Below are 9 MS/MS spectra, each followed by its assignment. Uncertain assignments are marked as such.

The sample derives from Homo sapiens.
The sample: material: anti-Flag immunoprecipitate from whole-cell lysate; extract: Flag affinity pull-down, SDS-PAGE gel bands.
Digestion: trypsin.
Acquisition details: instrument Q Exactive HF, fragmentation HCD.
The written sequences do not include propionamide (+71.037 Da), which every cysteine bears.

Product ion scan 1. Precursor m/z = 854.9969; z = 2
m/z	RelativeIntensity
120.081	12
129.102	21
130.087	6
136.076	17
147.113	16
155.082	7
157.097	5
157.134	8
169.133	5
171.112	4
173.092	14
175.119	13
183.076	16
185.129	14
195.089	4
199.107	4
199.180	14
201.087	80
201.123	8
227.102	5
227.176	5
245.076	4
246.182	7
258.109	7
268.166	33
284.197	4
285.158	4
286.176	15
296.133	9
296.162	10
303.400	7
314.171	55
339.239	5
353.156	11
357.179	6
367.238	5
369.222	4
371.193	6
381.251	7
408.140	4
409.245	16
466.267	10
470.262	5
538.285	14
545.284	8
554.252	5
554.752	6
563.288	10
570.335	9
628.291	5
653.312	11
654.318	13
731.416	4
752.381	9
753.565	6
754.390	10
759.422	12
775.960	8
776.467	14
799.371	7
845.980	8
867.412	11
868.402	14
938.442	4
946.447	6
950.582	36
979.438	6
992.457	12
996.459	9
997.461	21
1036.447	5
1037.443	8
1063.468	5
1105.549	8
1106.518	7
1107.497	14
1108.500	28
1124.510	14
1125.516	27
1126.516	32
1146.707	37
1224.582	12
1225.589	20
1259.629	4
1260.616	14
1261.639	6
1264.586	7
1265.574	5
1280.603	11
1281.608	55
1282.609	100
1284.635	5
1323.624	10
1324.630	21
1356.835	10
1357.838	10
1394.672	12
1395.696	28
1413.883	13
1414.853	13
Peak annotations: 175.119 (y1 +R), 570.335 (y5), 950.582 (y9), 1146.707 (y11 +PV), 1356.835 (y13 +PL), 1413.883 (y14 +G), 775.960 (y15 2+ +H), 296.133 (b3 +TGH), 353.156 (b4 +G), 563.288 (b6 +PL), 759.422 (b8 +PV), 545.284 (b6-H2O), 731.416 (a8), 845.980 (precursor-H2O 2+), 776.467 (y15 2+ 13C), 1357.838 (y13 13C)
Proposed peptide: TGHGPLPVPGLLPAVQR
Conf.: 0.90

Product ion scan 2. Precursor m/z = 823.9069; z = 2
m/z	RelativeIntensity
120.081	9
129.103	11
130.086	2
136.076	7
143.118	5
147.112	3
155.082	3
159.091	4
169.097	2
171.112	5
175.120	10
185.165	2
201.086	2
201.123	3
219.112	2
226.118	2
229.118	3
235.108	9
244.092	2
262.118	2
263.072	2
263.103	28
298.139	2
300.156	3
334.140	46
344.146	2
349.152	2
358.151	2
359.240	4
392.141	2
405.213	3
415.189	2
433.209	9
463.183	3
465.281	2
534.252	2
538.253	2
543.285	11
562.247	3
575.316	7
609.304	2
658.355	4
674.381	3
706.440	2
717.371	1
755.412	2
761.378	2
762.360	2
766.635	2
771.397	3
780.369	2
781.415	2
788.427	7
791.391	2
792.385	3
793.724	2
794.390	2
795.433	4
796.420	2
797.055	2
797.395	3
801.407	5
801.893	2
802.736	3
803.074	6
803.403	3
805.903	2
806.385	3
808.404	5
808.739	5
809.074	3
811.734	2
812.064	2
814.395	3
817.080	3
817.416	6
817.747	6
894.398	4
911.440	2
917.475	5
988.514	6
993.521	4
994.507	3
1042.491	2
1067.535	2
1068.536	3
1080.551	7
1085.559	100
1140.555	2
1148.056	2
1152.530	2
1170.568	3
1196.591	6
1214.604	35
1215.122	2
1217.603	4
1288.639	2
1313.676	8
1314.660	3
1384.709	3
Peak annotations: 175.120 (y1 +R), 359.240 (y3 +AL), 575.316 (y5 +SE), 674.381 (y6 +V), 788.427 (y7 +N), 917.475 (y8 +E), 988.514 (y9 +A), 1085.559 (y10 +P), 543.285 (y10 2+), 1214.604 (y11 +E), 1313.676 (y12 +V), 1384.709 (y13 +A), 263.103 (b2 +DF), 334.140 (b3 +A), 433.209 (b4 +V), 562.247 (b5 +E), 771.397 (y7-NH3), 1068.536 (y10-NH3), 1196.591 (y11-H2O), 235.108 (a2), 405.213 (a4), 143.118 (int. AV-CO), 169.097 (int. PA), 171.112 (int. AV), 201.086 (int. AE), 201.123 (int. VE-CO), 219.112 (int. FA), 229.118 (int. VE), 244.092 (int. EN), 298.139 (int. EPA), 300.156 (int. AVE), 120.081 (imm(F))
Proposed peptide: DFAVEPAENVSEALR
Conf.: 0.99

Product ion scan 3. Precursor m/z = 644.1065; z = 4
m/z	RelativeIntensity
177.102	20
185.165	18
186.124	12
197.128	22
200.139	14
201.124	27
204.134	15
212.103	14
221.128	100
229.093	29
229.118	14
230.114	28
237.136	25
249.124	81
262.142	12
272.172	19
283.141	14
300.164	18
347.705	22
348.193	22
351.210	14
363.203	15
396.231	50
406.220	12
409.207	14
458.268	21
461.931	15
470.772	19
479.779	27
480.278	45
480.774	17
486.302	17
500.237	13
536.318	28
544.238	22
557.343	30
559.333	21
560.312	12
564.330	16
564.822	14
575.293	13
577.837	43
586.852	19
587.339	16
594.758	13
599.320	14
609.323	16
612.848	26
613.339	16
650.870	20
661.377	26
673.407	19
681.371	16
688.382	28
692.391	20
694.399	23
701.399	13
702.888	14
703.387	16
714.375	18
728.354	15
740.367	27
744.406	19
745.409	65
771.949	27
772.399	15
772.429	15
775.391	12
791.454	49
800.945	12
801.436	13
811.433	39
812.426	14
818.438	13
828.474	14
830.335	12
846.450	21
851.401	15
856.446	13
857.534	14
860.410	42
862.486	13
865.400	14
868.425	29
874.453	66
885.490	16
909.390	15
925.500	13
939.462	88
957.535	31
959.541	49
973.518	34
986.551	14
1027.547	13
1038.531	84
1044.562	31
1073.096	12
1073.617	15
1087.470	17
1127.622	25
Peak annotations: 688.382 (y6), 745.409 (y7 +G), 874.453 (y8 +E), 973.518 (y9 +V), 1044.562 (y10 +A), 237.136 (b2 +HV), 701.399 (b6), 351.210 (b6 2+), 479.779 (b9 2+ +VSA), 536.318 (b10 2+ +L), 586.852 (b11 2+ +T), 650.870 (b12 2+ +Q), 800.945 (b15 2+ +TQA), 200.139 (y2-H2O), 201.124 (y2-NH3), 856.446 (y8-H2O), 1027.547 (y10-NH3), 470.772 (b9-H2O 2+), 577.837 (b11-H2O 2+), 692.391 (b13-H2O 2+)
Proposed peptide: HVITLHVSALTQTQAVEGEIDLAK
Conf.: 0.90

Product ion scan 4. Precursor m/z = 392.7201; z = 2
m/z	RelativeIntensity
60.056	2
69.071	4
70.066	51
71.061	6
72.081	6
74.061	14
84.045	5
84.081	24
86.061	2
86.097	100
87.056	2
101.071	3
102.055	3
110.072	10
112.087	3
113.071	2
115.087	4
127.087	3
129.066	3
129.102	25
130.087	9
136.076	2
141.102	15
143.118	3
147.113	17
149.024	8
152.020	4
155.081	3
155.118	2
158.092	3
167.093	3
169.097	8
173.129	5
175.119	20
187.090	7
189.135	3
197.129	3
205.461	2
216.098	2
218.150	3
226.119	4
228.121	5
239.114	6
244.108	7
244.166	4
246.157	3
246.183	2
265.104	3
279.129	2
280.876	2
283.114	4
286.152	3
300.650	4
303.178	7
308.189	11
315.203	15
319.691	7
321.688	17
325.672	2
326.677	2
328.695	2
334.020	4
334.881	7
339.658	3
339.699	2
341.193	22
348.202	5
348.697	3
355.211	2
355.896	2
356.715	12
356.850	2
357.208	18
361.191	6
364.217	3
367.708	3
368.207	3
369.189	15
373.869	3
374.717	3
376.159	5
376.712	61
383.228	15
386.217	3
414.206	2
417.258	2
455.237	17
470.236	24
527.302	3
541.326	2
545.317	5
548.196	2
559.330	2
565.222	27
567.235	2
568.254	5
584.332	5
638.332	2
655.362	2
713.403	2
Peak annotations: 147.113 (y1 +K), 218.150 (y2 +A), 315.203 (y3 +P), 355.211 (b3 +RTP), 470.236 (b4 +D), 638.332 (b6 +PA), 129.102 (y1-H2O), 130.087 (y1-NH3), 70.066 (imm(P)), 74.061 (imm(T)), 84.081 (imm(K-NH3)), 112.087 (imm(R-NH3))
Proposed peptide: RTPDPAK
Conf.: 0.75

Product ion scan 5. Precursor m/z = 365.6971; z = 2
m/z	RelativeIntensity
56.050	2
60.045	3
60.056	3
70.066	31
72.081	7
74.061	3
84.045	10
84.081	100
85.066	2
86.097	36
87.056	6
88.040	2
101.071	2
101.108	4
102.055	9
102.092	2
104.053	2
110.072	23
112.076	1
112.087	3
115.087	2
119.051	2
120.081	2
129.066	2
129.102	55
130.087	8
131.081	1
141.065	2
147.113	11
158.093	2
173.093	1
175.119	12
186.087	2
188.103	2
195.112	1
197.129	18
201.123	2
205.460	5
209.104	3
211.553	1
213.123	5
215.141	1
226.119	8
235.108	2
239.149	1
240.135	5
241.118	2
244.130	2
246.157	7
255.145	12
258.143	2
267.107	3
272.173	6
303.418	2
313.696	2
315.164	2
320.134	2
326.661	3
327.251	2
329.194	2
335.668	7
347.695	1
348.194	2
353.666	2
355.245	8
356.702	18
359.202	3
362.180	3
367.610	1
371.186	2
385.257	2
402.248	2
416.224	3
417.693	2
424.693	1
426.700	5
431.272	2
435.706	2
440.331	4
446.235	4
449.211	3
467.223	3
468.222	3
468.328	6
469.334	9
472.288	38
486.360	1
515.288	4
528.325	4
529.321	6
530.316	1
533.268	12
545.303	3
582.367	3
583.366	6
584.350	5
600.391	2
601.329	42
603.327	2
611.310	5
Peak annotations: 175.119 (y1 +R), 272.173 (y2 +P), 359.202 (y3 +S), 416.224 (y4 +G), 258.143 (b2 +KE), 315.164 (b3 +G), 158.093 (y1-NH3), 255.145 (y2-NH3), 240.135 (b2-H2O), 241.118 (b2-NH3), 101.108 (a1), 60.045 (imm(S)), 70.066 (imm(P)), 84.045 (imm(E-H2O)), 84.081 (imm(K-NH3)), 102.055 (imm(E)), 112.087 (imm(R-NH3))
Proposed peptide: KEGGSPR
Conf.: 0.90

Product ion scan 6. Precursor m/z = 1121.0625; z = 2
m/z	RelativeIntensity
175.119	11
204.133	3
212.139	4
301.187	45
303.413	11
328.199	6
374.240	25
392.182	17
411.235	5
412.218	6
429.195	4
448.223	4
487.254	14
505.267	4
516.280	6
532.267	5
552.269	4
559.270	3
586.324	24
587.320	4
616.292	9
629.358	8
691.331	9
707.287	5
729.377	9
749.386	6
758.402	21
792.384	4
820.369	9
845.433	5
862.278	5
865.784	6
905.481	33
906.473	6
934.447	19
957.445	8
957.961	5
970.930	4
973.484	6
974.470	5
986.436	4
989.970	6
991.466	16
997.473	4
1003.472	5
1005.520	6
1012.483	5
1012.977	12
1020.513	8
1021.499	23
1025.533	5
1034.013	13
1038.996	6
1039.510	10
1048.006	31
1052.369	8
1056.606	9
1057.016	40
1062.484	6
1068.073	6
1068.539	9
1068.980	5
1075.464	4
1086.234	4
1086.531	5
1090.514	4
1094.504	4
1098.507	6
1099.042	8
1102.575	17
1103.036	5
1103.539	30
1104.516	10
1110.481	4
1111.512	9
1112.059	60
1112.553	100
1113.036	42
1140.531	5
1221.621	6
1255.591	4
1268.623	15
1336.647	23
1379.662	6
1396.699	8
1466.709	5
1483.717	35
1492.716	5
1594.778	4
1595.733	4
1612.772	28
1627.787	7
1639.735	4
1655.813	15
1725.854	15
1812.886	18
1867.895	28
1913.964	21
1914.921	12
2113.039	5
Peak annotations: 374.240 (y3 +NLK), 586.324 (y5 +PD), 749.386 (y6 +Y), 905.481 (y7 +R), 1020.513 (y8 +D), 1268.623 (y10 +FT), 1396.699 (y11 +Q), 1483.717 (y12 +S), 1612.772 (y13 +E), 1725.854 (y14 +L), 1812.886 (y15 +S), 1021.499 (y17 2+ +QT), 2113.039 (y18 +A), 1057.016 (y18 2+), 328.199 (b3 +KAQ), 516.280 (b5 +TS), 629.358 (b6 +L), 758.402 (b7 +E), 845.433 (b8 +S), 973.484 (b9 +Q), 487.254 (b9 2+), 1221.621 (b11 +FT), 1336.647 (b12 +D), 1492.716 (b13 +R), 1655.813 (b14 +Y), 1867.895 (b16 +PD), 934.447 (b16 2+), 991.466 (b17 2+ +N), 1048.006 (b18 2+ +L), 1003.472 (y8-NH3), 1104.516 (y9-NH3), 1379.662 (y11-NH3), 1466.709 (y12-NH3), 1594.778 (y13-H2O), 1595.733 (y13-NH3), 1012.483 (y17-H2O 2+), 1012.977 (y17-NH3 2+), 411.235 (b4-H2O), 412.218 (b4-NH3), 1102.575 (b10-H2O), 1103.539 (b10-NH3), 552.269 (b10-NH3 2+), 1038.996 (b18-H2O 2+), 1039.510 (b18-NH3 2+), 1112.059 (precursor-H2O 2+), 1112.553 (precursor-NH3 2+)
Proposed peptide: KAQTSLESQFTDRYPDNLK
Conf.: 0.99

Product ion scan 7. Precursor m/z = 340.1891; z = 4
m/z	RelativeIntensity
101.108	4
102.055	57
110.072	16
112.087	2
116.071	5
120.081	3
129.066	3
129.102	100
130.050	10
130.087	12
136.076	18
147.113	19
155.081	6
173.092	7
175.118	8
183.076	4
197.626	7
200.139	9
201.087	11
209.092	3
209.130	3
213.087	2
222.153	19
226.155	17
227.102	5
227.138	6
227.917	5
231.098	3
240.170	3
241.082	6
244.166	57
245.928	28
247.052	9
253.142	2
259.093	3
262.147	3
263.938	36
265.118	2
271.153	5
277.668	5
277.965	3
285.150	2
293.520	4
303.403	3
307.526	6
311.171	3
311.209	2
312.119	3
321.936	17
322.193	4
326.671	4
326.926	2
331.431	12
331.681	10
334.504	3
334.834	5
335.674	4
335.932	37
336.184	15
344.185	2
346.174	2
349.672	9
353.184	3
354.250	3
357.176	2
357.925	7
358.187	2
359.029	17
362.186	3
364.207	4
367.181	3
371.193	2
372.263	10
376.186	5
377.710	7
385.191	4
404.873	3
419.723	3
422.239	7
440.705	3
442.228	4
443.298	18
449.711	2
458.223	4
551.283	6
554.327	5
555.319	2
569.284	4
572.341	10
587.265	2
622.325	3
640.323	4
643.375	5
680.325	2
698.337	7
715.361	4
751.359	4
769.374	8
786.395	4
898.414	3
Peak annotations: 147.113 (y1 +K), 244.166 (y2 +P), 372.263 (y3 +K), 443.298 (y4 +A), 222.153 (y4 2+), 572.341 (y5 +E), 643.375 (y6 +A), 322.193 (y6 2+), 129.102 (b2 2+ +KK), 715.361 (b6), 358.187 (b6 2+), 786.395 (b7 +A), 458.223 (b8 2+ +E), 130.087 (y1-NH3), 226.155 (y2-H2O), 227.138 (y2-NH3), 354.250 (y3-H2O), 554.327 (y5-H2O), 555.319 (y5-NH3), 277.668 (y5-H2O 2+), 377.710 (y7-H2O 2+), 442.228 (y8-H2O 2+), 240.170 (b2-NH3), 311.209 (b3-NH3), 285.150 (b5-NH3 2+), 698.337 (b6-NH3), 349.672 (b6-NH3 2+), 769.374 (b7-NH3), 385.191 (b7-NH3 2+), 898.414 (b8-NH3), 449.711 (b8-NH3 2+), 101.108 (a1), 335.932 (precursor-NH3 4+), 173.092 (int. AE-CO), 183.076 (int. AE-H2O), 200.139 (int. KA), 201.087 (int. AE), 231.098 (int. EE-CO), 241.082 (int. EE-H2O), 259.093 (int. EE), 102.055 (imm(E)), 336.184 (precursor-NH3 4+ 13C)
Proposed peptide: KKAEEEAEAKPK
Conf.: 0.99

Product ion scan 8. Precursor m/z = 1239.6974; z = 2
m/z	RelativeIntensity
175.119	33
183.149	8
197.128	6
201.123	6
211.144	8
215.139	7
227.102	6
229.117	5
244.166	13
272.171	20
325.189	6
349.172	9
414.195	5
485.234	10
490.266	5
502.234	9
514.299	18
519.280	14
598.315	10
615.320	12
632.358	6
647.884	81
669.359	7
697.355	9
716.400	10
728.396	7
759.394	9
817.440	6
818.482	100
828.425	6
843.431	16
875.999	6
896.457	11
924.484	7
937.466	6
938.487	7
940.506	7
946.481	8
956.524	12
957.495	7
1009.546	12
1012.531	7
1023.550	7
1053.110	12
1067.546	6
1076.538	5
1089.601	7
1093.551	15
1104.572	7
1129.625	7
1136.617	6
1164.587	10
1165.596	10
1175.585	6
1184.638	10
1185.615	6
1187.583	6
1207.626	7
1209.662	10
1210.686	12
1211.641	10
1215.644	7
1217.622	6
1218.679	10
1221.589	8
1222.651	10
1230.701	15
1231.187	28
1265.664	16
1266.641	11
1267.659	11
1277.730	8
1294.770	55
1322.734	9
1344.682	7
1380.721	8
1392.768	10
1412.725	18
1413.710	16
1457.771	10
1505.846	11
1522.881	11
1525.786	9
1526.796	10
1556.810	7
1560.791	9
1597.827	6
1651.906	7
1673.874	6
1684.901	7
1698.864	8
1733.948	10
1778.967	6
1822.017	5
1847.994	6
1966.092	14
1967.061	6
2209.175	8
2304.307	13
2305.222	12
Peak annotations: 175.119 (y1 +R), 514.299 (y4 +PIE), 1294.770 (y11), 647.884 (y11 2+), 1522.881 (y13 +LD), 818.482 (y14 2+ +I), 875.999 (y15 2+ +D), 1053.110 (y18 2+ +QLL), 502.234 (b4), 615.320 (b5 +L), 728.396 (b6 +L), 843.431 (b7 +D), 956.524 (b8 +I), 1184.638 (b10 +LD), 2304.307 (b20), 1277.730 (y11-NH3), 1392.768 (y12-NH3), 1505.846 (y13-NH3), 1733.948 (y15-NH3), 1230.701 (precursor-H2O 2+), 1231.187 (precursor-NH3 2+), 183.149 (int. PI-CO), 201.123 (int. LD-CO), 211.144 (int. PI), 229.117 (int. LD)
Proposed peptide: LMEQLLDILDAQLQALRPIER
Conf.: 0.90

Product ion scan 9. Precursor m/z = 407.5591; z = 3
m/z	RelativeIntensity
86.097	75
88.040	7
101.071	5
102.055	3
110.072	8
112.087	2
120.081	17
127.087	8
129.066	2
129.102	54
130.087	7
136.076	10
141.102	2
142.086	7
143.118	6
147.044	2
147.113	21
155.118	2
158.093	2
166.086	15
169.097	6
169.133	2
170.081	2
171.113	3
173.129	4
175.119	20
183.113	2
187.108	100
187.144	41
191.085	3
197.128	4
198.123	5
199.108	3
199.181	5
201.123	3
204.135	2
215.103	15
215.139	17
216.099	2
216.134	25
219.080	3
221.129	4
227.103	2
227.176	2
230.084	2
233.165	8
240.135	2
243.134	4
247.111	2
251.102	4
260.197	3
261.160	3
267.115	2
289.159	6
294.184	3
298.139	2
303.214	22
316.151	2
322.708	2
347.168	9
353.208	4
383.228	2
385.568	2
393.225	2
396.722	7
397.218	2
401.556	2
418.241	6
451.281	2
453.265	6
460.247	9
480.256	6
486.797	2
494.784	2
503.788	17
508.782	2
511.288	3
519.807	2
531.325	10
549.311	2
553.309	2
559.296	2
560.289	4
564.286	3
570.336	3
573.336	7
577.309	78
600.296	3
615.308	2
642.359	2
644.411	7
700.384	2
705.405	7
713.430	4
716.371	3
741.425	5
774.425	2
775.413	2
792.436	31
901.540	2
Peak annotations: 175.119 (y1 +R), 393.225 (y3 +FA), 480.256 (y4 +S), 577.309 (y5 +P), 289.159 (y5 2+), 705.405 (y6 +K), 353.208 (y6 2+), 792.436 (y7 +S), 396.722 (y7 2+), 453.265 (y8 2+ +L), 503.788 (y9 2+ +T), 215.103 (b2 +DV), 316.151 (b3 +T), 158.093 (y1-NH3), 559.296 (y5-H2O), 774.425 (y7-H2O), 775.413 (y7-NH3), 494.784 (y9-H2O 2+), 298.139 (b3-H2O), 88.040 (a1), 187.108 (a2), 401.556 (precursor-H2O 3+), 173.129 (int. VT-CO), 183.113 (int. VT-H2O), 187.144 (int. TL-CO), 197.128 (int. TL-H2O), 198.123 (int. SK-H2O), 201.123 (int. VT), 215.139 (int. TL), 216.134 (int. SK), 86.097 (imm(L/I)), 112.087 (imm(R-NH3)), 120.081 (imm(F))
Proposed peptide: DVTLSKPSFAR
Conf.: 0.99